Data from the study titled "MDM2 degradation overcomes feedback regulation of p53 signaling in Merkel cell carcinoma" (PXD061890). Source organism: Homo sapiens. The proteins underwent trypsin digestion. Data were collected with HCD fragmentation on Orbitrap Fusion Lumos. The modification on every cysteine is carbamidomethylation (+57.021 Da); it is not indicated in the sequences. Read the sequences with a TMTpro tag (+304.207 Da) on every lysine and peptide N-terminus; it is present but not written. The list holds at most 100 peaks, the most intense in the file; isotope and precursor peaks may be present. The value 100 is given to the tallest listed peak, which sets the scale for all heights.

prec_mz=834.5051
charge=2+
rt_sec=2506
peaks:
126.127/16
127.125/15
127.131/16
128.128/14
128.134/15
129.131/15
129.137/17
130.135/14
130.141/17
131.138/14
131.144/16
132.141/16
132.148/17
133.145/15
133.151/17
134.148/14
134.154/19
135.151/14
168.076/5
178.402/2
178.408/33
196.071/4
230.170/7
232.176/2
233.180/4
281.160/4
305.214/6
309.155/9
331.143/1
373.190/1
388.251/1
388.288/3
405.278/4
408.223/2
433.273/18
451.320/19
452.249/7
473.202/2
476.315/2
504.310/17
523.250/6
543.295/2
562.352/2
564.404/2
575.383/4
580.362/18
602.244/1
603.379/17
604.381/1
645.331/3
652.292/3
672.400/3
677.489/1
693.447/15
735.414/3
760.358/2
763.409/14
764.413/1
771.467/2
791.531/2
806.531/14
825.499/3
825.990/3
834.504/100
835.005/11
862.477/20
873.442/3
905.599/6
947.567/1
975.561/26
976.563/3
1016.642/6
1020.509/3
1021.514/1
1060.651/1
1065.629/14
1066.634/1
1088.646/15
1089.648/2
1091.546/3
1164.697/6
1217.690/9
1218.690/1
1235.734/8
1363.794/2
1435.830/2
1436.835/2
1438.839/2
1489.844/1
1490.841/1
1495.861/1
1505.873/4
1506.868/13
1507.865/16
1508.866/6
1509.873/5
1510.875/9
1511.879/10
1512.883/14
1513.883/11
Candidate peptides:
* QAVCVLIEK: 0.99
Modifications: only the fixed ones | Chemical formula: C62[13C]14H132N14[15N]4O20S | Calculated mass: 1666.9937 Da | Matched intensity: 74% | Backbone bonds with an ion: 8 of 8 | Source protein: Tubulin-specific chaperone D (TBCD, Q9BTW9) | Stretches of unproven order: none
Fragment assignments:
126.13,reporter
127.13,reporter
127.13,reporter
128.13,reporter
128.13,reporter
129.13,reporter
129.14,reporter
130.14,reporter
130.14,reporter
131.14,reporter
131.14,reporter
132.14,reporter
132.15,reporter
133.15,reporter
133.15,reporter
134.15,reporter
134.15,reporter
135.15,reporter
305.21,intact tag
331.14,int(AVC)
373.19,int(CVL)
405.28,a1
433.27,b1
451.32,y1
476.32,a2
504.31,b2
562.35,y2-H2O
575.38,a3
580.36,y2
603.38,b3
604.38,b3 iso1
693.45,y3
735.41,a4
763.41,b4
764.41,b4 iso1
806.53,y4
825.50,parent-H2O^2+
825.99,parent-NH3^2+
834.50,parent^2+
835.01,parent^2+ iso1
862.48,b5
905.60,y5
947.57,a6
975.56,b6
976.56,b6 iso1
1060.65,a7
1065.63,y6
1066.63,y6 iso1
1088.65,b7
1089.65,b7 iso1
1164.70,y7
1217.69,b8
1218.69,b8 iso1
1235.73,y8